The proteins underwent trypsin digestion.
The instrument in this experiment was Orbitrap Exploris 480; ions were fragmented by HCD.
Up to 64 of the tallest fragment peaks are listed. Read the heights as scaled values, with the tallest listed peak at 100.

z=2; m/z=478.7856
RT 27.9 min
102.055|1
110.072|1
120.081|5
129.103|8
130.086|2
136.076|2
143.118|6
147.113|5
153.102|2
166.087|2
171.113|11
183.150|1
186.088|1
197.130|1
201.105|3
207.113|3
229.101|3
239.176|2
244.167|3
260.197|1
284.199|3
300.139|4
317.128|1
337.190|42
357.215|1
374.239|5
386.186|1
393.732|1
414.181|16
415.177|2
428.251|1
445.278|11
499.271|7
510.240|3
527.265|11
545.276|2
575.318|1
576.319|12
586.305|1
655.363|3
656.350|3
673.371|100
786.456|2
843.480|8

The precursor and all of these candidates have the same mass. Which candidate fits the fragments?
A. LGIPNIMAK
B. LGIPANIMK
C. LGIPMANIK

Choice C (LGIPMANIK).

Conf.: almost certain, 99%
Ion assignments:
673.371: y6
337.190: y6^2
414.181: internal-PMAN
576.319: y5
527.265: internal-PMANI
445.278: y4
171.113: b2
843.480: y8
129.103: y1-H2O
143.118: a2
374.239: y3
147.113: y1
300.139: internal-PMA
201.105: internal-PM-CO
229.101: internal-PM
284.199: b3
656.350: y6-NH3
786.456: y7
153.102: b2-H2O
130.086: y1-NH3
186.088: internal-AN
357.215: y3-NH3
428.251: y4-NH3
393.732: y7^2
317.128: internal-MAN
260.197: y2